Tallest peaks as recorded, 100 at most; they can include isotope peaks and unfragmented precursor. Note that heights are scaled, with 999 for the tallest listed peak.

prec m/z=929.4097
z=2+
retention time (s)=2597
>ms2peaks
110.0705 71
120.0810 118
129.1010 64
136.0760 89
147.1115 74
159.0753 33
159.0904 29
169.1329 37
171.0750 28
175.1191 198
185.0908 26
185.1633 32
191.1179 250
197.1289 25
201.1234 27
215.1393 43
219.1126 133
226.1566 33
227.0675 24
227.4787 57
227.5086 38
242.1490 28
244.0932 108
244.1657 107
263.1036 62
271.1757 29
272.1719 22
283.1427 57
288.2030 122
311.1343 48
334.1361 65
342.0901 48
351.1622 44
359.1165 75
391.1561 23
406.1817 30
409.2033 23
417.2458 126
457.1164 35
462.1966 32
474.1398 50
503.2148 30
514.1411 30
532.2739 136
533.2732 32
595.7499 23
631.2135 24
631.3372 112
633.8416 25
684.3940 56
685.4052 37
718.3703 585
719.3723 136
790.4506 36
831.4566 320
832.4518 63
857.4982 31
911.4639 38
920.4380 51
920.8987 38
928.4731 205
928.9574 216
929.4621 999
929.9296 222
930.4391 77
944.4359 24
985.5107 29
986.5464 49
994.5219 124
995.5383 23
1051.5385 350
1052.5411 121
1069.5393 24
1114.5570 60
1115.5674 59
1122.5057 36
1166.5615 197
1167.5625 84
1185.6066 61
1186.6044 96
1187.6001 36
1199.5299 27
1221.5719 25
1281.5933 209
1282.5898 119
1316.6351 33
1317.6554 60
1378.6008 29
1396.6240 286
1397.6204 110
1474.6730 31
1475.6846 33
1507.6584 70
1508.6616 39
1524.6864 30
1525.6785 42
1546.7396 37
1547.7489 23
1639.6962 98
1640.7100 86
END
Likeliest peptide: AFDQDDDGYISVDELR
Certainty: 99%
Chemical formula: C79H116N20O32 | Share of listed intensity explained: 54% | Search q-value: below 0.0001 | Protein: CALML5 protein (CALML5, A4IFQ6) | Residues: 91-106 | Protein's organism: Bos taurus | Precursor neutral mass: 1856.805 Da | Order taken from the database: A1-F2
Interpreted peaks:
y(1)	175.1191
y(2)	288.2030
y(3)	417.2458
y(4)	532.2739
y(5)	631.3372
y(6)	718.3703
y(7)	831.4566
y(8)	994.5219
y(9)	1051.5385
y(10)	1166.5615
y(11)	1281.5933
y(12)	1396.6240
y(13)	1524.6864
y(14)	1639.6962
b(2)	219.1126
b(3)	334.1361
b(4)	462.1966
y(2)-NH3	271.1757
y(12)-H2O	1378.6008
y(13)-NH3	1507.6584
a(2)	191.1179
parent-NH3 2+	920.8987
internal-IS	201.1234
internal-DQ	244.0932
internal-FD	263.1036
internal-DQD	359.1165
imm(F)	120.0810
imm(Y)	136.0760
y(4) isotope	533.2732
y(6) isotope	719.3723
y(9) isotope	1052.5411
y(10) isotope	1167.5625
y(11) isotope	1282.5898
y(12) isotope	1397.6204
y(13)-NH3 isotope	1508.6616
y(13) isotope	1525.6785
y(14) isotope	1640.7100

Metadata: The sample under study is from Bos taurus. Sample conditions: strain: Holstein; material: rumen epithelium. Digestion: trypsin. How were the spectra acquired? On Q Exactive HF, using HCD.